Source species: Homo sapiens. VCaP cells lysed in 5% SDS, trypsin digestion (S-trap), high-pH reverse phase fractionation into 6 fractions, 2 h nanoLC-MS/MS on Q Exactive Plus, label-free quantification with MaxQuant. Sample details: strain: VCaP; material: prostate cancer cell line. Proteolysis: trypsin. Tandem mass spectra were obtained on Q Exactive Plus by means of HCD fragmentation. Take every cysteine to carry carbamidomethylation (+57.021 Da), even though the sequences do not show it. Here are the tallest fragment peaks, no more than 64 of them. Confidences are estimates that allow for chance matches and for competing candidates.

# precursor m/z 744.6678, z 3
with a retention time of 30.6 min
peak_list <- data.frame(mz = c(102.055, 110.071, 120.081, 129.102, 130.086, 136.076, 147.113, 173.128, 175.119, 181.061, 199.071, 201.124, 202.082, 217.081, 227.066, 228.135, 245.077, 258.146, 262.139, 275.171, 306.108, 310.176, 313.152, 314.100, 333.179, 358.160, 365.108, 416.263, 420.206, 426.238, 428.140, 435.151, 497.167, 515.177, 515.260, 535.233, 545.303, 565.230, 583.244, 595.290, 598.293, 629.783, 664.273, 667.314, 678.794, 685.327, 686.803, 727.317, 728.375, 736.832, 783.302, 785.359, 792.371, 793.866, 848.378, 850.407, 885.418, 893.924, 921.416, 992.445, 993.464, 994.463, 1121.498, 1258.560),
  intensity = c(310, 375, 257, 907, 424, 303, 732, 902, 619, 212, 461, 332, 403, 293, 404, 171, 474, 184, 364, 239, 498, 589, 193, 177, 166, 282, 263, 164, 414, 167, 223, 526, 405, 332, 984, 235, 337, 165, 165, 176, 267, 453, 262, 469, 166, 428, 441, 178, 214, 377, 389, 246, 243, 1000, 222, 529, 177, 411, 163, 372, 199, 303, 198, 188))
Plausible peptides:
  EDSNSLTLNHEAEKEDSADK | 99%
Formula: C89H142N26O41
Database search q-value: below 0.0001
Organism: Homo sapiens
Order not shown by the fragments: E1-D2, S3-N4, T7-L8
What each peak is:
mz,ion
793.866,y14++
129.102,y1-H2O
173.128,SL-CO internal
147.113,y1
850.407,y15++
245.077,b2
629.783,y11++
686.803,y12++
130.086,y1-NH3
420.206,y4
893.924,y16++
227.066,b2-H2O
202.082,SN internal
110.071,immonium H
992.445,y9
262.139,y2
201.124,SL internal
515.177,b5-H2O
102.055,a1
994.463,y18++
217.081,a2
664.273,y6
785.359,y14-NH3++
792.371,y7
535.233,y5
428.140,b4-H2O
1121.498,y10
1258.560,y11
258.146,EK internal
885.418,y16-NH3++
314.100,b3-H2O
228.135,LN internal
333.179,y3
921.416,y8